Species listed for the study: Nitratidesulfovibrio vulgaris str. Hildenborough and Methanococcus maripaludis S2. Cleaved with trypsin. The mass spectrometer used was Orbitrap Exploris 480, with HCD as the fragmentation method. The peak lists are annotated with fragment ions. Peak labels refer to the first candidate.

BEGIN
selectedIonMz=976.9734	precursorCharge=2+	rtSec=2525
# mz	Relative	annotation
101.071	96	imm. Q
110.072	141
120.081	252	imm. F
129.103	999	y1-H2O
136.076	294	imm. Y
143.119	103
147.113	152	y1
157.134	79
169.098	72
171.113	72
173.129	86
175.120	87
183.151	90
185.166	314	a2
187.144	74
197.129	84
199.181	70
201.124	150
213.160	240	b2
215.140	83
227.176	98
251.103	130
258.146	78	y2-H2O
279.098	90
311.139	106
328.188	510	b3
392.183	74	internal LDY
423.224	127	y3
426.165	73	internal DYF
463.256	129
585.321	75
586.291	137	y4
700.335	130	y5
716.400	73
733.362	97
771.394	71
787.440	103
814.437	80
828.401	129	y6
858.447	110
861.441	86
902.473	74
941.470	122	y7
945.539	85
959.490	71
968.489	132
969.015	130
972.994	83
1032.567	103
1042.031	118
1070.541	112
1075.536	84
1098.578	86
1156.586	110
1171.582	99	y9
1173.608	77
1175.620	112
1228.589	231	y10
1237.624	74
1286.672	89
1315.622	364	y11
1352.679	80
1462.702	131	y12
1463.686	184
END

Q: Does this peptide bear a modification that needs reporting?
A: None.

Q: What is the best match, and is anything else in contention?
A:
* VLDYFSGTELQNYFEK, probability 0.99